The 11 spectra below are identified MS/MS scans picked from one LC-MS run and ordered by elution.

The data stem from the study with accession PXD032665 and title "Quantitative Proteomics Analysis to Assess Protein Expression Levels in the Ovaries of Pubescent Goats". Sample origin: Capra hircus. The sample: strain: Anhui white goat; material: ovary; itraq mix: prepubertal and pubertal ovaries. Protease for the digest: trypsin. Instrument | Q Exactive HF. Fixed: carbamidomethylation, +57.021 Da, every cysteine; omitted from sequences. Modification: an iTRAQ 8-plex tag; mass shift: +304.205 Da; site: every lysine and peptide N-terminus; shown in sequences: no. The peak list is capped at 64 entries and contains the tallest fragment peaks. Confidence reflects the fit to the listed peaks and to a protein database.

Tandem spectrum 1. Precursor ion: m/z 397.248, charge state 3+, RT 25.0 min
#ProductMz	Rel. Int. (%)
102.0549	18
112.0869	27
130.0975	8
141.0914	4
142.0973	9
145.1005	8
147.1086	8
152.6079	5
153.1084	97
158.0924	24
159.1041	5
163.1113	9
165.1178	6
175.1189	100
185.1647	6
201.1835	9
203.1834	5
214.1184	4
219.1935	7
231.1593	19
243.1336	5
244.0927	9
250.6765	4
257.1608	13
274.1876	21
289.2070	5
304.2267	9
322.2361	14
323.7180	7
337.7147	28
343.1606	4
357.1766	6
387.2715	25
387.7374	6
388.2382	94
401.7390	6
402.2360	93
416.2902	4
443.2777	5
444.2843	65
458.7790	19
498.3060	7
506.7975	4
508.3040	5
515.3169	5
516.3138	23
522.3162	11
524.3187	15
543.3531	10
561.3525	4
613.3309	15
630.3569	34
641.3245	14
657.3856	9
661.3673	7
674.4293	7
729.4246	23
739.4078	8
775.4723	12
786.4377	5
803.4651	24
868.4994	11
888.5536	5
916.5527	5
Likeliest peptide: RVNELVR - secure, 99%
Bond coverage: 6 of 6; Residues the ladder does not order: none
Fragment matches:
175.1189 → y1
274.1876 → y2
387.2715 → y3
516.3138 → y4
630.3569 → y5
729.4246 → y6
231.1593 → b1^2
674.4293 → b3
337.7147 → b3^2
803.4651 → b4
402.2360 → b4^2
916.5527 → b5
458.7790 → b5^2
158.0924 → y1-17
257.1608 → y2-17
498.3060 → y4-18
613.3309 → y5-17
543.3531 → b2-17
786.4377 → b4-17
775.4723 → a4
888.5536 → a5
214.1184 → internal VN
243.1336 → internal EL
244.0927 → internal NE
343.1606 → internal VNE
357.1766 → internal NEL
102.0549 → immonium E
112.0869 → immonium R-17

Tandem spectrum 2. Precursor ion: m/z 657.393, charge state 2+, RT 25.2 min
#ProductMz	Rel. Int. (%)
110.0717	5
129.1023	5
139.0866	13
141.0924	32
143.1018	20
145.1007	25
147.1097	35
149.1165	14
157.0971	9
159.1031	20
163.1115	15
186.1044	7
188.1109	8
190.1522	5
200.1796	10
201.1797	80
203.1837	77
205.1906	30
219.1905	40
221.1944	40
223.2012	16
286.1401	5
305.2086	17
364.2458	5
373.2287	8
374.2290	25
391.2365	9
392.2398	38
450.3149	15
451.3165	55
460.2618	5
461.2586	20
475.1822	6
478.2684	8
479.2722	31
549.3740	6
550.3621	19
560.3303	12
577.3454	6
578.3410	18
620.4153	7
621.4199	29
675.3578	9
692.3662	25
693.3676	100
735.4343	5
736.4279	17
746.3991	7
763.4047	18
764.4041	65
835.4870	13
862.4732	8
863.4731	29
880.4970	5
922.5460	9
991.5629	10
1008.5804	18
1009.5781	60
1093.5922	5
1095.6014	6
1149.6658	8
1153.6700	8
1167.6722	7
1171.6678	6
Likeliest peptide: SSVDAVK - secure, 98%
Bond coverage: 6 of 6; Residues the ladder does not order: none
Fragment matches:
451.3165 → y1
621.4199 → y3
922.5460 → y6
392.2398 → b1
479.2722 → b2
578.3410 → b3
693.3676 → b4
764.4041 → b5
863.4731 → b6
461.2586 → b2-18
560.3303 → b3-18
675.3578 → b4-18
746.3991 → b5-18
364.2458 → a1
286.1401 → internal VDA
305.2086 → cleaved tag

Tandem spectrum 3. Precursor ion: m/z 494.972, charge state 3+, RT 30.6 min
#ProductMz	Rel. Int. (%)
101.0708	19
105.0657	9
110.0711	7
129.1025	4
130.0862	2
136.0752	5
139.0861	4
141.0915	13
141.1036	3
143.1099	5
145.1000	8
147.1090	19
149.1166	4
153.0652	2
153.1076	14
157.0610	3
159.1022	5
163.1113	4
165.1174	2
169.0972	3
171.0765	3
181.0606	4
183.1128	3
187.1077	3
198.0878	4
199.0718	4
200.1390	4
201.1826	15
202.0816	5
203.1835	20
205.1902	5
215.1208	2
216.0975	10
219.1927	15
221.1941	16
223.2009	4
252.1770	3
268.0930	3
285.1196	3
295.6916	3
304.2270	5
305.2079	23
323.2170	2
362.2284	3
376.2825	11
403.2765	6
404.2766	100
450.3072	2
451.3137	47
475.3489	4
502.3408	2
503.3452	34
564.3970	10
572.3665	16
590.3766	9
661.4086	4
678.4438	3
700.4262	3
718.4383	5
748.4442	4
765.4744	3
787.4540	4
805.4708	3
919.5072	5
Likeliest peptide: VVSQSNLK - secure, 99%
Bond coverage: 7 of 7; Residues the ladder does not order: none
Fragment matches:
451.3137 → y1
564.3970 → y2
678.4438 → y3
765.4744 → y4
404.2766 → b1
503.3452 → b2
590.3766 → b3
718.4383 → b4
805.4708 → b5
919.5072 → b6
661.4086 → y3-17
748.4442 → y4-17
572.3665 → b3-18
700.4262 → b4-18
787.4540 → b5-18
376.2825 → a1
475.3489 → a2
169.0972 → internal VS-18
187.1077 → internal VS
198.0878 → internal SQ-18
202.0816 → internal SN
216.0975 → internal SQ
101.0708 → immonium Q
305.2079 → cleaved tag

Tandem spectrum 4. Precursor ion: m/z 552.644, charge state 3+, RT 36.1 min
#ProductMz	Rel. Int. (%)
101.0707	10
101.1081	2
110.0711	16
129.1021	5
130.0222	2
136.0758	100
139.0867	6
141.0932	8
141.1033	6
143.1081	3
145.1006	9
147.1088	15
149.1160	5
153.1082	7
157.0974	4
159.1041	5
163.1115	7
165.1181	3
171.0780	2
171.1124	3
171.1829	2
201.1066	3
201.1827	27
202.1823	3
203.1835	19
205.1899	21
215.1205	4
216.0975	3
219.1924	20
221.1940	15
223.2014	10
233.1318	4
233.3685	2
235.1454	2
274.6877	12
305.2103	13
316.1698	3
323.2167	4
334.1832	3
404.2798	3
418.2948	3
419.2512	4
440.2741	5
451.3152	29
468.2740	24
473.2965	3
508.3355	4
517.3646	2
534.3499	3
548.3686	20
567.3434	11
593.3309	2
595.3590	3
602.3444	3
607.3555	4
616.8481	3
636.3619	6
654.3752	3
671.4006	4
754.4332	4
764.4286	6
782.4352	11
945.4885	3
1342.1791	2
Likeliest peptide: YVSQYYPK - secure, 99%
Bond coverage: 7 of 7; Residues the ladder does not order: none
Fragment matches:
451.3152 → y1
548.3686 → y2
274.6877 → y2^2
468.2740 → b1
567.3434 → b2
654.3752 → b3
782.4352 → b4
945.4885 → b5
636.3619 → b3-18
764.4286 → b4-18
440.2741 → a1
754.4332 → a4
216.0975 → internal SQ
101.0707 → immonium Q
136.0758 → immonium Y
305.2103 → cleaved tag

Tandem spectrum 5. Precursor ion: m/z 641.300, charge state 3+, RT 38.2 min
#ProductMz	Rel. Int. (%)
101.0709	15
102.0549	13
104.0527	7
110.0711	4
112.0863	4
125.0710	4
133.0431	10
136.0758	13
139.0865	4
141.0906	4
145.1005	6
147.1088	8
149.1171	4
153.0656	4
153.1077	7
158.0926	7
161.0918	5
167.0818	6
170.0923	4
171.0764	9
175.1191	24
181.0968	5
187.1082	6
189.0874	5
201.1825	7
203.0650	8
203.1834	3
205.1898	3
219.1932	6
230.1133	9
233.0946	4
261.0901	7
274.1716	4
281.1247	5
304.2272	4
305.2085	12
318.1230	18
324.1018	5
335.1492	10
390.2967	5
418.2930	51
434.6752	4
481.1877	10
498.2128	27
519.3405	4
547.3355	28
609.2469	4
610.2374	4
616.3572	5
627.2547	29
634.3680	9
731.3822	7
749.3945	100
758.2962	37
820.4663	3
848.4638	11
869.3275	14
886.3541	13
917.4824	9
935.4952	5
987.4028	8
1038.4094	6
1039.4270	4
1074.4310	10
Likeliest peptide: LESDVSTQMEYCR - secure, 99%
Bond coverage: 12 of 12; Residues the ladder does not order: none
Fragment matches:
175.1191 → y1
335.1492 → y2
498.2128 → y3
627.2547 → y4
758.2962 → y5
886.3541 → y6
987.4028 → y7
1074.4310 → y8
418.2930 → b1
547.3355 → b2
634.3680 → b3
749.3945 → b4
848.4638 → b5
935.4952 → b6
158.0926 → y1-17
318.1230 → y2-17
481.1877 → y3-17
609.2469 → y4-18
869.3275 → y6-17
434.6752 → y6-18^2
616.3572 → b3-18
731.3822 → b4-18
917.4824 → b6-18
390.2967 → a1
519.3405 → a2
820.4663 → a5
161.0918 → internal ST-28
171.0764 → internal ST-18
187.1082 → internal VS
189.0874 → internal ST
203.0650 → internal SD
230.1133 → internal TQ
233.0946 → internal ME-28
261.0901 → internal ME
324.1018 → internal YC
101.0709 → immonium Q
102.0549 → immonium E
104.0527 → immonium M
112.0863 → immonium R-17
133.0431 → immonium C(cam)
136.0758 → immonium Y

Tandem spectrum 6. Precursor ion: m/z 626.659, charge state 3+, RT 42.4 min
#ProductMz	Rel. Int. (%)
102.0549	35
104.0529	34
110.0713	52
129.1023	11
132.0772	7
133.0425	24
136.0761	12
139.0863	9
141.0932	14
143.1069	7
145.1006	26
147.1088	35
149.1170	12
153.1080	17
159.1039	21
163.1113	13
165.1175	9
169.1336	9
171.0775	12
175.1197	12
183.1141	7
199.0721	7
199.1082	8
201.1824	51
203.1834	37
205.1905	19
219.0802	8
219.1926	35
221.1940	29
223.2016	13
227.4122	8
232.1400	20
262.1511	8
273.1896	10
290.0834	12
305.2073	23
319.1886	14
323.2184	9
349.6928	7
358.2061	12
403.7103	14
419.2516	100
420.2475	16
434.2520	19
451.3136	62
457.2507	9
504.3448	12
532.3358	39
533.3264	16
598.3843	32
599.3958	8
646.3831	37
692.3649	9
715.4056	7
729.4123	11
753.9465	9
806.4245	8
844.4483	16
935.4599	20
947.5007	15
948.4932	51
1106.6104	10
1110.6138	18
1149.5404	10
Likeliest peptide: NINCEVDMFK - secure, 99%
Bond coverage: 8 of 9; Residues the ladder does not order: C4-E5
Fragment matches:
451.3136 → y1
598.3843 → y2
729.4123 → y3
844.4483 → y4
419.2516 → b1
532.3358 → b2
646.3831 → b3
935.4599 → b5
1149.5404 → b7
504.3448 → a2
102.0549 → immonium E
104.0529 → immonium M
133.0425 → immonium C(cam)

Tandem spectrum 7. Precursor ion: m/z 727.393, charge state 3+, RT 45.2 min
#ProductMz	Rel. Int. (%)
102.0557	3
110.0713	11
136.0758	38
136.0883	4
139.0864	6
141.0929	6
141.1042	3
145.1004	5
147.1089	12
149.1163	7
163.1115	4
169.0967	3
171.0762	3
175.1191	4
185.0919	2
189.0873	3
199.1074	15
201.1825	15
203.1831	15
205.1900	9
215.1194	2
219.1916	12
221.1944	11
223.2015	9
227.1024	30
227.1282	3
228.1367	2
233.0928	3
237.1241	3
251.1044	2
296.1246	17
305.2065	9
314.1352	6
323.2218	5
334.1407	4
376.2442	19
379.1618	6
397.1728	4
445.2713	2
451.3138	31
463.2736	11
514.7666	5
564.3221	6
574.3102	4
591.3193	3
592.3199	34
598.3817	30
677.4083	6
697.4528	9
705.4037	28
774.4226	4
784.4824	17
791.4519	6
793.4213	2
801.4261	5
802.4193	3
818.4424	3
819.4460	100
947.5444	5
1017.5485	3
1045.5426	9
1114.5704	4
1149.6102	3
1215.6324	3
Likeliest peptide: ASELNPESTYSVFK - secure, 99%
Bond coverage: 11 of 13; Residues the ladder does not order: P6-E7, S8-T9
Fragment matches:
451.3138 → y1
598.3817 → y2
697.4528 → y3
784.4824 → y4
947.5444 → y5
376.2442 → b1
463.2736 → b2
592.3199 → b3
705.4037 → b4
819.4460 → b5
1045.5426 → b7
445.2713 → b2-18
574.3102 → b3-18
802.4193 → b5-17
1114.5704 → b8-18
564.3221 → a3
677.4083 → a4
791.4519 → a5
1017.5485 → a7
171.0762 → internal ST-18
189.0873 → internal ST
199.1074 → internal PE-28
227.1024 → internal PE
296.1246 → internal PES-18
314.1352 → internal PES
102.0557 → immonium E
136.0758 → immonium Y

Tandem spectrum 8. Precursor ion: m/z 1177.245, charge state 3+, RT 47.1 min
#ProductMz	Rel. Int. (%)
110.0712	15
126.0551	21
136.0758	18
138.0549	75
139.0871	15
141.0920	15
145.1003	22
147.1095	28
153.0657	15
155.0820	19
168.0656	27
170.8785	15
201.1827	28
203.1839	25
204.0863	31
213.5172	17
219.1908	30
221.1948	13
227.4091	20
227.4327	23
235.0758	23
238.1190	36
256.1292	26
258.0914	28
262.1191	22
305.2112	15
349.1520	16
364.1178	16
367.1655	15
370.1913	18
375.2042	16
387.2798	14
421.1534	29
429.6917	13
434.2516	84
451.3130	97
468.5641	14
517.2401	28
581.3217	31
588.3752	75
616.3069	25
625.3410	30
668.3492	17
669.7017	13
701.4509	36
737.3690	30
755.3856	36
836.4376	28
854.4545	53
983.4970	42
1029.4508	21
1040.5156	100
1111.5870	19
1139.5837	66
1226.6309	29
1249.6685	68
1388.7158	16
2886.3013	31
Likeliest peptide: EFSSVEGVSM(+15.99)EPGTFNVYPCYQLHK - secure, 98%
Bond coverage: 13 of 24; Residues the ladder does not order: M10-Y18, P19-Q22
Fragment matches:
451.3130 → y1
588.3752 → y2
701.4509 → y3
1249.6685 → y7
625.3410 → y7^2
434.2516 → b1
581.3217 → b2
668.3492 → b3
755.3856 → b4
854.4545 → b5
983.4970 → b6
1040.5156 → b7
1139.5837 → b8
1226.6309 → b9
737.3690 → b4-18
836.4376 → b5-18
1111.5870 → a8
155.0820 → internal PG
235.0758 → internal SM(+15.99)
238.1190 → internal PGT-18
256.1292 → internal PGT
258.0914 → internal PC
262.1191 → internal FN
364.1178 → internal SM(+15.99)E
421.1534 → internal YPC
517.2401 → internal PGTFN
616.3069 → internal PGTFNV
110.0712 → immonium H
136.0758 → immonium Y
305.2112 → cleaved tag

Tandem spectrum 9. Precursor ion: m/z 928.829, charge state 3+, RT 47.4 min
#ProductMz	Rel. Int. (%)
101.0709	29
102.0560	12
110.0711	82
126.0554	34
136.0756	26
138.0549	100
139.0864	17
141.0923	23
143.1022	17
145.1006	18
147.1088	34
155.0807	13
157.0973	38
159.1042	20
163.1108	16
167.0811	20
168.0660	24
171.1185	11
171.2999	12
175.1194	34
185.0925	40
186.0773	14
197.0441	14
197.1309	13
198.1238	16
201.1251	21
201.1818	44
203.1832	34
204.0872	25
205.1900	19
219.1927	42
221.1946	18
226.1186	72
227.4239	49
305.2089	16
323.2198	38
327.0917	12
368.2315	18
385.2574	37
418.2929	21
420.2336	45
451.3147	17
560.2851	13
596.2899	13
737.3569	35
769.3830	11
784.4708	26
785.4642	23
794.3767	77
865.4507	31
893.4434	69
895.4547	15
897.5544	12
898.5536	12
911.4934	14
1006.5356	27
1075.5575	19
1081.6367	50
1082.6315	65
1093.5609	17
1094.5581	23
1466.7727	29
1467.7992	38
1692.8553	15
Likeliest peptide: DTTDGVLSPQPSSNPSLSLAQPLR - secure, 99%
Bond coverage: 12 of 23; Residues the ladder does not order: T2-D4, P9-Q10, P11-N14, P15-S16, S18-Q21, P22-L23
Fragment matches:
175.1194 → y1
385.2574 → y3
784.4708 → y7
897.5544 → y8
1081.6367 → y10
1466.7727 → y14
420.2336 → b1
737.3569 → b4
794.3767 → b5
893.4434 → b6
1006.5356 → b7
1093.5609 → b8
368.2315 → y3-17
1075.5575 → b8-18
865.4507 → a6
101.0709 → immonium Q
305.2089 → cleaved tag
898.5536 → y8 iso1
1082.6315 → y10 iso1
1094.5581 → b8 iso1

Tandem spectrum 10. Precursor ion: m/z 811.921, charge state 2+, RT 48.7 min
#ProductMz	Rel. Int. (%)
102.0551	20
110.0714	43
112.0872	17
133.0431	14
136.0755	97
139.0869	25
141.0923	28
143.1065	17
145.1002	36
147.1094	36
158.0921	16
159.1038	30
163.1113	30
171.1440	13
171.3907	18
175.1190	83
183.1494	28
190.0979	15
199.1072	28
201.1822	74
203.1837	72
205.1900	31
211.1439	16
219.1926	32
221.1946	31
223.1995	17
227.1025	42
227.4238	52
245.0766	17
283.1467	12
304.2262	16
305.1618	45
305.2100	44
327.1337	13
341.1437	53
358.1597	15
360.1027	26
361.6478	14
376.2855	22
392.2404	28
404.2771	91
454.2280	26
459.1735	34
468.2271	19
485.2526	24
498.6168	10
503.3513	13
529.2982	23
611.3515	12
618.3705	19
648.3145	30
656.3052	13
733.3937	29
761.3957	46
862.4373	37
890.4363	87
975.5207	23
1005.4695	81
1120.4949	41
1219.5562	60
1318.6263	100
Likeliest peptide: VVDDEIYYFR - secure, 99%
Bond coverage: 8 of 9; Residues the ladder does not order: Y8-F9
Fragment matches:
175.1190 → y1
485.2526 → y3
648.3145 → y4
761.3957 → y5
890.4363 → y6
1005.4695 → y7
1120.4949 → y8
1219.5562 → y9
404.2771 → b1
503.3513 → b2
618.3705 → b3
733.3937 → b4
862.4373 → b5
975.5207 → b6
158.0921 → y1-17
305.1618 → y2-17
468.2271 → y3-17
376.2855 → a1
245.0766 → internal DE
327.1337 → internal YY
358.1597 → internal DEI
360.1027 → internal DDE
459.1735 → internal VDDE
102.0551 → immonium E
112.0872 → immonium R-17
136.0755 → immonium Y
305.2100 → cleaved tag

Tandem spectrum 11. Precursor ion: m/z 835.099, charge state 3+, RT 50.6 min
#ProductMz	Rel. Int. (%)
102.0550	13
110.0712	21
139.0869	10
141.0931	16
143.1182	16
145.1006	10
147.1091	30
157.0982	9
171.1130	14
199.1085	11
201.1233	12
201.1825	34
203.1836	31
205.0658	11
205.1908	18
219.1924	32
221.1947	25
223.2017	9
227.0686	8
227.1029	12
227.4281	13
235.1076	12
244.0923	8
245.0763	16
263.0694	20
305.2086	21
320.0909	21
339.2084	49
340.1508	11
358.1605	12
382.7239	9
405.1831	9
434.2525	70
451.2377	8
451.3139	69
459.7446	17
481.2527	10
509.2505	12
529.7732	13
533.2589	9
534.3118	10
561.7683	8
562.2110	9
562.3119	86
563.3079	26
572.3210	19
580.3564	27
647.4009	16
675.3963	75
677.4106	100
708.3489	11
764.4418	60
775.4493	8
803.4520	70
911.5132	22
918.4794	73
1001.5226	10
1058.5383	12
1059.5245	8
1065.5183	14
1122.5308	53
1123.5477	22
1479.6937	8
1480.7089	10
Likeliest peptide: EQLQDM(+15.99)GLEDLFSPEK - secure, 99%
Bond coverage: 13 of 15; Residues the ladder does not order: L8-D10
Fragment matches:
451.3139 → y1
580.3564 → y2
677.4106 → y3
339.2084 → y3^2
764.4418 → y4
382.7239 → y4^2
911.5132 → y5
434.2525 → b1
562.3119 → b2
675.3963 → b3
803.4520 → b4
918.4794 → b5
1065.5183 → b6
1122.5308 → b7
1479.6937 → b10
1058.5383 → b7-64
534.3118 → a2
647.4009 → a3
143.1182 → internal GL-28
171.1130 → internal GL
199.1085 → internal PE-28
227.1029 → internal PE
235.1076 → internal FS
244.0923 → internal QD
245.0763 → internal ED
263.0694 → internal DM(+15.99)
320.0909 → internal DM(+15.99)G
340.1508 → internal LED-18
358.1605 → internal LED
102.0550 → immonium E
305.2086 → cleaved tag
1480.7089 → b10 iso1